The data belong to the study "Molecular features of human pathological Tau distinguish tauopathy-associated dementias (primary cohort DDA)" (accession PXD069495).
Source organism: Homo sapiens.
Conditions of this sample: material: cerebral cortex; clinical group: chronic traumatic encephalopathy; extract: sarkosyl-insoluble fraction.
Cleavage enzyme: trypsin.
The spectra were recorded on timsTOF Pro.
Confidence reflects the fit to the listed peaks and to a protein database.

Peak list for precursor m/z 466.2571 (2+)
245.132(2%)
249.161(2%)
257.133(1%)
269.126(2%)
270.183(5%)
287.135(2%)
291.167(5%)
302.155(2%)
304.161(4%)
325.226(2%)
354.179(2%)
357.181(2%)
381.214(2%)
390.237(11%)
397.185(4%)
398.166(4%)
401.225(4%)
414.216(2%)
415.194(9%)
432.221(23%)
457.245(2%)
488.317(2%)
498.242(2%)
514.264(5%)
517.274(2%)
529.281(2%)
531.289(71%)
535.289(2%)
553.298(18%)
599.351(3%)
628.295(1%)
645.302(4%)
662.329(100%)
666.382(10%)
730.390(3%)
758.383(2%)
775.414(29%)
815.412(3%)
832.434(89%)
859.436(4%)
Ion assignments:
* 304.16 = y2 +ER
* 432.22 = y3 +Q
* 531.29 = y4 +V
* 662.33 = y5 +M
* 775.41 = y6 +L
* 832.43 = y7 +G
* 270.18 = b3 +VGL
* 401.23 = b4 +M
* 287.14 = y2-NH3
* 415.19 = y3-NH3
* 514.26 = y4-NH3
* 645.30 = y5-NH3
* 758.38 = y6-NH3
* 815.41 = y7-NH3
* 457.25 = parent-H2O^2
* 245.13 = int. LM
* 302.16 = int. GLM
Leading candidate: VGLMVQER
Confidence: firm
Molecular formula: C39H70N12O12S
Calculated monoisotopic mass: 930.4957 Da
Bond coverage: 6 of 7
Source protein: Alpha-aminoadipic semialdehyde dehydrogenase (ALDH7A1, P49419)
Protein positions: 282-289
Species: Homo sapiens
Measured neutral mass: 930.500 Da
Peptide ends: one end was not made by the enzyme